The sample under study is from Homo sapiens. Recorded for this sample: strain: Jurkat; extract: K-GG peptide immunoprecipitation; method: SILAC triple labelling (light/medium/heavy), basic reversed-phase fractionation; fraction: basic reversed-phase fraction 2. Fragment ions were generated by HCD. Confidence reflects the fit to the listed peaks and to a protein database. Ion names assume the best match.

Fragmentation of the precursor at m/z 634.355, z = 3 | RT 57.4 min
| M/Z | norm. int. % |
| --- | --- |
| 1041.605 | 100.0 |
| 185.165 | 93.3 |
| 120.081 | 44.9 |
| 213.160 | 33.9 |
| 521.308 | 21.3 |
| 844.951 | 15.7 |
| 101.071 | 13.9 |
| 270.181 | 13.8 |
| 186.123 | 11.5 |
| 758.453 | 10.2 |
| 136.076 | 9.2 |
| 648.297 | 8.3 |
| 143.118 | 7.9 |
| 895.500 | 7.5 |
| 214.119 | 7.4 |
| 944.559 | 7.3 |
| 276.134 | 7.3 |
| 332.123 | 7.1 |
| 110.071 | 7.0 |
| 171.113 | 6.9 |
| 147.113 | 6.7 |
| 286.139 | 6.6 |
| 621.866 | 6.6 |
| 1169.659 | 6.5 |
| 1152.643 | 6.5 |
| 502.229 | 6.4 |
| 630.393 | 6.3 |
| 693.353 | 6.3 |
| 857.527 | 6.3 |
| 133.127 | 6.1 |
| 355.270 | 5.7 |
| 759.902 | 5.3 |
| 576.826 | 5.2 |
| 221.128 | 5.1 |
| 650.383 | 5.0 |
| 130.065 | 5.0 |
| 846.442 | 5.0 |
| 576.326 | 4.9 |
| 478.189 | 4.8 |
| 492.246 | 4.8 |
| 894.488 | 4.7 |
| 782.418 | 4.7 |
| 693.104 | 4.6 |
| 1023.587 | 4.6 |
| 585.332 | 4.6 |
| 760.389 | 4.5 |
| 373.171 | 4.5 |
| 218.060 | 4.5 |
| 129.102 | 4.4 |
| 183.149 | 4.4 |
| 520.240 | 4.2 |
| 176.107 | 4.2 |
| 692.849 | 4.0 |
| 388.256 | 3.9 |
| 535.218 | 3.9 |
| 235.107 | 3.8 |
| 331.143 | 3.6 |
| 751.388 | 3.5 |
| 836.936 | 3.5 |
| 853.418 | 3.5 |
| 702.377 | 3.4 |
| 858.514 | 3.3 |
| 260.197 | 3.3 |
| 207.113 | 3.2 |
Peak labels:
  630.393 y(5)
  758.453 y(6)
  857.527 y(7)
  944.559 y(8)
  1041.605 y(9)
  521.308 y(9)++
  1169.659 y(10)
  702.377 y(12)++
  759.902 y(13)++
  844.951 y(15)++
  894.488 y(16)++
  213.160 b(2)
  270.181 b(3)
  585.332 b(6)
  1023.587 y(9)-H2O
  1152.643 y(10)-NH3
  576.326 y(10)-H2O++
  576.826 y(10)-NH3++
  751.388 y(13)-NH3++
  185.165 a(2)
  143.118 GI-CO internal
  171.113 GI internal
  207.113 SF-CO internal
  235.107 SF internal
  276.134 FQ internal
  286.139 GID internal
  373.171 GIDS internal
  101.071 Imm-Q
  120.081 Imm-F
Putative IDs: {"LVGIDSFQPSVQKQLKN": "very strong, 99%"}
Organism: Homo sapiens
Order not fixed by the main ion series: K13-N17